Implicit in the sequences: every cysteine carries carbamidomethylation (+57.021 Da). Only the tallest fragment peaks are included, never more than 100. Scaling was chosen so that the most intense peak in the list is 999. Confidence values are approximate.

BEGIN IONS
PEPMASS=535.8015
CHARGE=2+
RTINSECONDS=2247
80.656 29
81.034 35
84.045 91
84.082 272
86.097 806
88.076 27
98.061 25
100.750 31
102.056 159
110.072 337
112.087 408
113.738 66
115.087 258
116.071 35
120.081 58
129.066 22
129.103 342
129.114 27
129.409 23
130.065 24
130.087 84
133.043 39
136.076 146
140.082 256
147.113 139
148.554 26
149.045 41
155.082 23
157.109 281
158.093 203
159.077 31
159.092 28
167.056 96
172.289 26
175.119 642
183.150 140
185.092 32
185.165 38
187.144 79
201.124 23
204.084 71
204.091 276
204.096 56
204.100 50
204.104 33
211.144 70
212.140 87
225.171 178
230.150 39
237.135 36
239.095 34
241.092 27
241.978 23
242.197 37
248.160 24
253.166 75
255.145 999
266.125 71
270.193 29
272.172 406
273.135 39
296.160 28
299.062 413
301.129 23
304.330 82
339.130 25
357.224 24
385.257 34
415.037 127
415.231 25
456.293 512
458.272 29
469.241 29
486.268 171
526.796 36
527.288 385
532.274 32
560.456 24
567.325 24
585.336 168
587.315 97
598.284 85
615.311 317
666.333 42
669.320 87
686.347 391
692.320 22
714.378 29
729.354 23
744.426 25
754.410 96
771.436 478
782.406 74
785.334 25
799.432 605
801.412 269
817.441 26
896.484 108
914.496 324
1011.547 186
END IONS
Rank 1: RLSEEALPR (prob. 99%)
Modified residues: none | Elemental formula: C45H79N15O15 | Monoisotopic mass: 1069.5880 Da | Precursor error: +0.4 ppm | Backbone bonds with an ion: 8 of 8 | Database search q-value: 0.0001 | Measured neutral mass: 1069.588 Da | Order not fixed by the main ion series: none
What each peak is: y1 175.119, y2 272.172, y3 385.257, y4 456.293, y5 585.336, y6 714.378, y7 801.412, y8 914.496, b2 270.193, b3 357.224, b4 486.268, b5 615.311, b6 686.347, b7 799.432, b8 896.484, y1-H2O 157.109, y1-NH3 158.093, y2-NH3 255.145, y5-H2O 567.325, b2-NH3 253.166, b4-NH3 469.241, b5-NH3 598.284, b6-NH3 669.320, b7-NH3 782.406, a1 129.114, a2 242.197, a4 458.272, a5 587.315, a7 771.436, parent-H2O 2+ 526.796, parent-NH3 2+ 527.288, int(LP-CO) 183.150, int(LS) 201.124, int(LP) 211.144, imm E-H2O 84.045, imm L/I 86.097, imm E 102.056, imm R-NH3 112.087

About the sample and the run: enzyme=trypsin. Instrument of acquisition: Q Exactive.